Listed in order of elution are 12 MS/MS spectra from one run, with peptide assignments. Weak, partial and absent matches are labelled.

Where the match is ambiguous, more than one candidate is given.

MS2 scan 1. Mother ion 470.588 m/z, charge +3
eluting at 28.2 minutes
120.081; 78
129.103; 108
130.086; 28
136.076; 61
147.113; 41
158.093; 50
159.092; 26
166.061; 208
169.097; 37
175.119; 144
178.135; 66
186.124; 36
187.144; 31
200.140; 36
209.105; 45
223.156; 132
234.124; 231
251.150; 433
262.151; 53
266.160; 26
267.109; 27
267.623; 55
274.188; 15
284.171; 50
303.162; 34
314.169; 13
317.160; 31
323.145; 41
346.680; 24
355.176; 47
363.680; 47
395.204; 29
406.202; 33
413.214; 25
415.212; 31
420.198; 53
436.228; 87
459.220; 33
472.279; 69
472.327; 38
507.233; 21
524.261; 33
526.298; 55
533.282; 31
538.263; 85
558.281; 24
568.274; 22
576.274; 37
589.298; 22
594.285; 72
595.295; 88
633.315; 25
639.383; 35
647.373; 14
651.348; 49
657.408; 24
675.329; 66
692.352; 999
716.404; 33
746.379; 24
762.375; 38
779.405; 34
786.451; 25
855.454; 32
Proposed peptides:
  AHNIPIAVGTSSSR	80%
Fragment assignments: 158.093 is y1-NH3 | 175.119 is y1 | 209.105 is b2 | 262.151 is y2 | 323.145 is b3 | 436.228 is b4 | 533.282 is b5 | 576.274 is y6-H2O | 594.285 is y6 | 675.329 is y7-H2O | 746.379 is y8-H2O

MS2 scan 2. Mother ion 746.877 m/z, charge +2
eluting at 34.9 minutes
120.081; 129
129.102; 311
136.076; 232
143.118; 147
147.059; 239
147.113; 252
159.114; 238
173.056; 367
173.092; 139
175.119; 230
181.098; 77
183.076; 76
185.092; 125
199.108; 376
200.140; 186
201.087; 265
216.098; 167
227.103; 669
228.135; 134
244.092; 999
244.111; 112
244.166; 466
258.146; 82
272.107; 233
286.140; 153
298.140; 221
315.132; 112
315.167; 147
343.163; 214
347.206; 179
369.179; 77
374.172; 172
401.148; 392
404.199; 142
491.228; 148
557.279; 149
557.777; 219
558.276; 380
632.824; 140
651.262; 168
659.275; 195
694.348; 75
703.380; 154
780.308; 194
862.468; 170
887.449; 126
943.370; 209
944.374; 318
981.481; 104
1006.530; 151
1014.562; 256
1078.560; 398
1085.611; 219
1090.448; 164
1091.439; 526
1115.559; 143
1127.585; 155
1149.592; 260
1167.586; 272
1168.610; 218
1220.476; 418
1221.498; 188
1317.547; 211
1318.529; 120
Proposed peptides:
  DGAVAGGGGATAM[Oxidation]TVLK at M+1	70%
Fragment assignments: 129.102 is y1-H2O | 147.113 is y1 | 173.056 is b2 | 216.098 is a3 | 244.092 is b3 | 315.167 is a4 | 343.163 is b4 | 1014.562 is y12-CH4SO | 1078.560 is y12 | 1149.592 is y13

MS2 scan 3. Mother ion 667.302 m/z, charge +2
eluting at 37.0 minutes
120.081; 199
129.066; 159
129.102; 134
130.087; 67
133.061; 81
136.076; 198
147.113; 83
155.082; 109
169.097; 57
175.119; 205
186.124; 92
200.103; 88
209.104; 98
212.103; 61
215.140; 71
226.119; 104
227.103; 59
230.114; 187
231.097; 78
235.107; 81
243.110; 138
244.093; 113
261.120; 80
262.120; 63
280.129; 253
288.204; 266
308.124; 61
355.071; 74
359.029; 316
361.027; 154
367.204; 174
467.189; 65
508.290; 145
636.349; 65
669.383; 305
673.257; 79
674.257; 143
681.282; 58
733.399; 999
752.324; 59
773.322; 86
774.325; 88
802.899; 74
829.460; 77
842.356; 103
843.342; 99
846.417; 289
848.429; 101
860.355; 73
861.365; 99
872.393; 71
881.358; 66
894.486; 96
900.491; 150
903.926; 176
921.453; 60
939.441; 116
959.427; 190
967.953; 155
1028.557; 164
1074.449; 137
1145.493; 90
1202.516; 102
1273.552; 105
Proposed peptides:
  HADYADVSLTQN	70%
Fragment assignments: 133.061 is y1 | 136.076 is imm Y | 209.104 is b2 | 243.110 is y2-H2O | 244.093 is y2-NH3 | 261.120 is y2 | 673.257 is b6

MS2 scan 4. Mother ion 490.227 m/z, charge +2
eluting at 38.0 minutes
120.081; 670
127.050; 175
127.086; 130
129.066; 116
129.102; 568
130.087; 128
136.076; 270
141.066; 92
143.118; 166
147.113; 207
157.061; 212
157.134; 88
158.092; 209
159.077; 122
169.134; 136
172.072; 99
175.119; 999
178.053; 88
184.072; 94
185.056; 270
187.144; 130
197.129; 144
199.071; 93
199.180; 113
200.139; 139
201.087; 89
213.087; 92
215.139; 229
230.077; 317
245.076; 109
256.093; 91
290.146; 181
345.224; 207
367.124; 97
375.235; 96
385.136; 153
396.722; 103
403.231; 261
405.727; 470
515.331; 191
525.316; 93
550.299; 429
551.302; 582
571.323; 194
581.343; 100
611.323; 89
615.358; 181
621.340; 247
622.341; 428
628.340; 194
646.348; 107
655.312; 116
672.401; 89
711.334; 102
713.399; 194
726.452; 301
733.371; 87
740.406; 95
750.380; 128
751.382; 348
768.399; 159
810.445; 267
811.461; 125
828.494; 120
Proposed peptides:
  NN[Deamidated]EAFIDR	70%
  N[Deamidated]NEAFIDR	25%
Fragment assignments, assuming the first: 120.081 is imm F | 158.092 is y1-NH3 | 175.119 is y1 | 230.077 is b2 | 290.146 is y2 | 403.231 is y3 | 550.299 is y4 | 621.340 is y5 | 750.380 is y6

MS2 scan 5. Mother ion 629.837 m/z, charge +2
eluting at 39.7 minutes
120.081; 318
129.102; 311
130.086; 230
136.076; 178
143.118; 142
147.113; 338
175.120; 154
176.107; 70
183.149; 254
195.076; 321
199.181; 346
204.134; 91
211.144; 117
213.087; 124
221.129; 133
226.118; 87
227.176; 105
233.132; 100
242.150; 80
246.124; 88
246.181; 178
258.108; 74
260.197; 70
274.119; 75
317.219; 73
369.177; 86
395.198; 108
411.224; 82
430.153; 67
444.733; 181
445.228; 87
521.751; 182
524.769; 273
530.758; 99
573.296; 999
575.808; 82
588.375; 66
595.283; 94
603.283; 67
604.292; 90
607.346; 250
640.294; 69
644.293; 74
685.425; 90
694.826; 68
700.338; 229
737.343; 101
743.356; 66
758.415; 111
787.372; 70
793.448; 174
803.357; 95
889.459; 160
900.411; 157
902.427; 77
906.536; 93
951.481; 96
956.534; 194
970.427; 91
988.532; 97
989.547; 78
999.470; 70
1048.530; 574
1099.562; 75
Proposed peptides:
  IPPGVDEAAYVK	85%
Modified residues: none; Molecular formula: C58H91N13O18; Theoretical neutral mass: 1257.6605 Da; Order not shown by the fragments: G4-Y10
Fragment assignments: 129.102 is y1-H2O | 130.086 is y1-NH3 | 136.076 is imm Y | 147.113 is y1 | 183.149 is a2 | 211.144 is b2 | 246.181 is y2 | 369.177 is PGVD internal | 524.769 is y10^2 | 573.296 is y11^2 | 951.481 is y9 | 1048.530 is y10

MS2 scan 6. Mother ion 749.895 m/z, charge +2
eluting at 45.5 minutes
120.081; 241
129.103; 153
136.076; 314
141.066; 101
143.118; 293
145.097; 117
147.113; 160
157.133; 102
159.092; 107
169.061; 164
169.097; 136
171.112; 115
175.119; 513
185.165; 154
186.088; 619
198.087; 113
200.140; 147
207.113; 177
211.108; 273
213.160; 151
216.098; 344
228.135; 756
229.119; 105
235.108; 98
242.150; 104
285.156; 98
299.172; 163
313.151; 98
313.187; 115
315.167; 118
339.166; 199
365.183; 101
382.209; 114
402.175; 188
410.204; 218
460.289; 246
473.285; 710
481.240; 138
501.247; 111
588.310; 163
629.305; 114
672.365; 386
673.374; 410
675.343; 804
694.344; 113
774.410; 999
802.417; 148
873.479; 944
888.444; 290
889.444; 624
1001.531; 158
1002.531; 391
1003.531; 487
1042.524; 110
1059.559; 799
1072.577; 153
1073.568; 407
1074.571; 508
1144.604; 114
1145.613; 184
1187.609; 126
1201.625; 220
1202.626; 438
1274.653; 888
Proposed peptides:
  ANLGAALSEPDTALR	98%
Modified residues: none; Molecular formula: C63H107N19O23; Theoretical neutral mass: 1497.7787 Da; Order not shown by the fragments: A1-N2, G4-A6, S8-E9, P10-D11, T12-L14
Fragment assignments: 169.061 is b2-NH3 | 175.119 is y1 | 186.088 is b2 | 299.172 is b3 | 339.166 is b4-NH3 | 410.204 is b5-NH3 | 460.289 is y4 | 481.240 is b6-NH3 | 672.365 is y6 | 888.444 is y8 | 1001.531 is y9

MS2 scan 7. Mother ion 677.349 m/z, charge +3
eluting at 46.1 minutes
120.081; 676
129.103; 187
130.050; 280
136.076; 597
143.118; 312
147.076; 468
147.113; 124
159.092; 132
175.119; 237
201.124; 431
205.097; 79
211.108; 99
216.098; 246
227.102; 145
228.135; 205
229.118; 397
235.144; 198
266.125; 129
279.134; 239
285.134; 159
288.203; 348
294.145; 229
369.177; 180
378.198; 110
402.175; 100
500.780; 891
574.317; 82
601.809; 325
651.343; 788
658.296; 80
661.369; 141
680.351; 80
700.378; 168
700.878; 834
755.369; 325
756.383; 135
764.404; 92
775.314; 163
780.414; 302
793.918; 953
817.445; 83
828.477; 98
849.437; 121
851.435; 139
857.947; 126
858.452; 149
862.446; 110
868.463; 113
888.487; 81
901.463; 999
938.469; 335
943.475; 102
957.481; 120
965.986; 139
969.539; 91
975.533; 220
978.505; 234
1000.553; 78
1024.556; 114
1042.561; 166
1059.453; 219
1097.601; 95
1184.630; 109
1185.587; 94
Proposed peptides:
  VQ[Deamidated]SQWVVSDGQLREELR	80%
  VQSQWVVSDGQLREELR at M+1	15%
Fragment assignments, assuming the first: 159.092 is imm W | 175.119 is y1 | 201.124 is a2 | 211.108 is b2-H2O | 216.098 is SQ internal | 229.118 is b2 | 288.203 is y2 | 402.175 is SQW internal | 500.780 is y8^2 | 601.809 is y10^2 | 651.343 is y11^2 | 700.878 is y12^2 | 793.918 is y13^2 | 849.437 is y14-NH3^2 | 857.947 is y14^2 | 858.452 is y14^2 13C | 901.463 is y15^2 | 965.986 is y16^2 | 1000.553 is y8 | 1185.587 is y10-NH3

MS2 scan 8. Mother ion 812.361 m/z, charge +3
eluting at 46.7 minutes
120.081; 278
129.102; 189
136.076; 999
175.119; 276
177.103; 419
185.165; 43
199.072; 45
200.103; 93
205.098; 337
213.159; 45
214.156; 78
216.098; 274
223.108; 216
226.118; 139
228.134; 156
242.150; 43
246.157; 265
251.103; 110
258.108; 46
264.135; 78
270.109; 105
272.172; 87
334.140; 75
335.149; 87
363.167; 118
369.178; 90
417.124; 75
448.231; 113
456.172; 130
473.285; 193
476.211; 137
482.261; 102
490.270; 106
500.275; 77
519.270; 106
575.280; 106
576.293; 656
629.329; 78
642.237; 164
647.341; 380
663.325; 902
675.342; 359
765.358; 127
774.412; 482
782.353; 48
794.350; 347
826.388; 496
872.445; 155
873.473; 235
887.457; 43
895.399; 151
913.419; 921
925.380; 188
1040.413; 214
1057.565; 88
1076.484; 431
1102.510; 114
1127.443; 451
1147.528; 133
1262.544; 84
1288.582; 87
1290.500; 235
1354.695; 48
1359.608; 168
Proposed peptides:
  KLEEFPQN[Deamidated]DADAYSYSGALC[Carbamidomethyl]R	90%
Modified residues: deamidation on N8 and carbamidomethylation on C20; Molecular formula: C105H155N27O38S; Theoretical neutral mass: 2434.0747 Da; Order not shown by the fragments: K1-E4, P6-Q7, N8-D9
Fragment assignments: 120.081 is imm F | 136.076 is imm Y | 175.119 is y1 | 216.098 is SGA internal | 223.108 is YS-CO internal | 226.118 is PQ internal | 242.150 is GAL internal | 251.103 is YS internal | 258.108 is ADA internal | 335.149 is y2 | 417.124 is N[Deamidated]DAD internal | 448.231 is y3 | 456.172 is PQN[Deamidated]D internal | 482.261 is b4-H2O | 500.275 is b4 | 519.270 is y4 | 576.293 is y5 | 629.329 is b5-H2O | 642.237 is PQN[Deamidated]DAD internal | 647.341 is b5 | 663.325 is y6 | 826.388 is y7 | 872.445 is b7 | 895.399 is y8-H2O | 913.419 is y8 | 1076.484 is y9 | 1102.510 is b9 | 1147.528 is y10 | 1262.544 is y11 | 1288.582 is b11 | 1359.608 is b12

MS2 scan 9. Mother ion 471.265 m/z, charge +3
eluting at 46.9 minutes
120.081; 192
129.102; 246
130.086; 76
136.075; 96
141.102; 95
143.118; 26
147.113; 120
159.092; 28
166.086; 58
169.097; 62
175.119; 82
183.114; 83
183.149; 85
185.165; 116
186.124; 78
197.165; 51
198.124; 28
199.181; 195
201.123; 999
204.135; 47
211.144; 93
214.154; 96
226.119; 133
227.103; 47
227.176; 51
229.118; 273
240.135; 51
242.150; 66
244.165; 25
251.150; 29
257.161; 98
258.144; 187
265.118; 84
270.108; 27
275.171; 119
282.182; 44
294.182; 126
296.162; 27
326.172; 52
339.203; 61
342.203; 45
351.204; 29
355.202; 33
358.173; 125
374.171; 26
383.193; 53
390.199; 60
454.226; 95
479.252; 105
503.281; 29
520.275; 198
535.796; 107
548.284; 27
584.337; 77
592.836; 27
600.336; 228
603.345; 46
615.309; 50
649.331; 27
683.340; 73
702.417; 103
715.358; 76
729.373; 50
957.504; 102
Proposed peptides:
  DLLLGK[Carbamidomethyl]DPIDQK	35%
  DLLLGK[Carbamidomethyl]DPLDQK	35%
Fragment assignments, assuming the first: 129.102 is y1-H2O | 130.086 is y1-NH3 | 147.113 is y1 | 183.149 is PI-CO internal | 199.181 is LL-CO internal | 201.123 is a2 | 211.144 is PI internal | 227.176 is LL internal | 229.118 is b2 | 257.161 is y2-H2O | 258.144 is y2-NH3 | 275.171 is y2 | 326.172 is DPI internal | 342.203 is b3 | 358.173 is GK[Carbamidomethyl]D internal | 390.199 is y3 | 454.226 is PIDQ internal | 479.252 is y8^2 | 503.281 is y4 | 535.796 is y9^2 | 600.336 is y5 | 715.358 is y6 | 957.504 is y8

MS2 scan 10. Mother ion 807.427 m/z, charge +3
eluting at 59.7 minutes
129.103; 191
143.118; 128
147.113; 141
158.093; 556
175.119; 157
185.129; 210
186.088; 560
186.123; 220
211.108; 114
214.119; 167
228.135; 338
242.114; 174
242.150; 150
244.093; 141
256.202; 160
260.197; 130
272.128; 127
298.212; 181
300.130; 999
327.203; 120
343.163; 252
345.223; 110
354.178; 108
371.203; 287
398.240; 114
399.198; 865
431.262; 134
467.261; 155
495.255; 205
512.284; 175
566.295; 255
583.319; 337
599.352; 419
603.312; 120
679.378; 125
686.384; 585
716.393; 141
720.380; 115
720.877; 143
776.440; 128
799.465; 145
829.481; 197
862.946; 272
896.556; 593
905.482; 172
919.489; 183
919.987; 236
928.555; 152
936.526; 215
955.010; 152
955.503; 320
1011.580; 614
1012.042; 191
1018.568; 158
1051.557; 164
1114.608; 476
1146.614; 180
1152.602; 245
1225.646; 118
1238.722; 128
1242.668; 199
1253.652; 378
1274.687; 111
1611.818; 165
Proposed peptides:
  ALVDLDNGALTGPEMVKALTELK + a sodium ion in place of a proton (+21.982 Da) (site open)	40%
Fragment assignments: 129.103 is y1-H2O | 147.113 is y1 | 185.129 is b2 | 256.202 is a3 | 260.197 is y2 | 583.319 is y10-H2O^2 | 862.946 is b17^2 | 955.010 is b19^2 | 955.503 is b19^2 13C

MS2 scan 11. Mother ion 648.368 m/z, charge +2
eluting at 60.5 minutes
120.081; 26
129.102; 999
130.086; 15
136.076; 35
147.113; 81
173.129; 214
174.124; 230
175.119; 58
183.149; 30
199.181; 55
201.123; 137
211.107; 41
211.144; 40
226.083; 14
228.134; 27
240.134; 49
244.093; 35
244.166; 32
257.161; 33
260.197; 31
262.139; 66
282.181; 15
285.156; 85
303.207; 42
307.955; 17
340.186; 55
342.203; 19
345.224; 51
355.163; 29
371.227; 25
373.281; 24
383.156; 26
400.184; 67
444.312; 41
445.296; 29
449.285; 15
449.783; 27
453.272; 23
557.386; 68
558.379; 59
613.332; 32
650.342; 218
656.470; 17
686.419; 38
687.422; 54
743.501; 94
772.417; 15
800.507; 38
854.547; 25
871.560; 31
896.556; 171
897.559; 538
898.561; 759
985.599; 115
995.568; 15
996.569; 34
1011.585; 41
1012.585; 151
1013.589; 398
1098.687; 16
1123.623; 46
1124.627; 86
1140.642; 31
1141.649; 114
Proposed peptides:
  IGNDQGVAPAILK	85%
Modified residues: none; Molecular formula: C57H98N16O18; Theoretical neutral mass: 1294.7245 Da; Order not shown by the fragments: I1-N3, Q5-A10
Fragment assignments: 129.102 is y1-H2O | 130.086 is y1-NH3 | 147.113 is y1 | 257.161 is a3 | 260.197 is y2 | 285.156 is b3 | 373.281 is y3 | 383.156 is b4-NH3 | 400.184 is b4 | 896.556 is y9 | 1011.585 is y10

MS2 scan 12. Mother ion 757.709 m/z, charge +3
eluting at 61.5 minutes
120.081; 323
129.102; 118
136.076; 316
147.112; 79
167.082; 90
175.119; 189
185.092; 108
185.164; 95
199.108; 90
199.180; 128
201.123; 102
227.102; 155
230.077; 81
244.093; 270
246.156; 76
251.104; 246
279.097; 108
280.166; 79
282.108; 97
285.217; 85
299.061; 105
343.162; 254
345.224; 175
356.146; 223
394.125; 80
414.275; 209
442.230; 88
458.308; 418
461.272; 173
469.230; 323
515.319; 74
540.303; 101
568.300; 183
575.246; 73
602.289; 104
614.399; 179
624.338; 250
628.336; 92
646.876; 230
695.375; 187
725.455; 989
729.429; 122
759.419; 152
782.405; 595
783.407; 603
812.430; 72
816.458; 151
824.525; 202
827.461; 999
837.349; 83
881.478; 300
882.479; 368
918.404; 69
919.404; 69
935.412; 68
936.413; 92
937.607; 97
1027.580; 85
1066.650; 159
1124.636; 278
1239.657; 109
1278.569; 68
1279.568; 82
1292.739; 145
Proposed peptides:
  GGDYGIDQVVGADIVTSYGGTVK	55%
Fragment assignments: 129.102 is y1-H2O | 136.076 is imm Y | 147.112 is y1 | 230.077 is b3 | 461.272 is y5 | 624.338 is y6 | 812.430 is y8

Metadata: Digestion enzyme: trypsin. Instrument = Q Exactive Plus; fragmentation = HCD.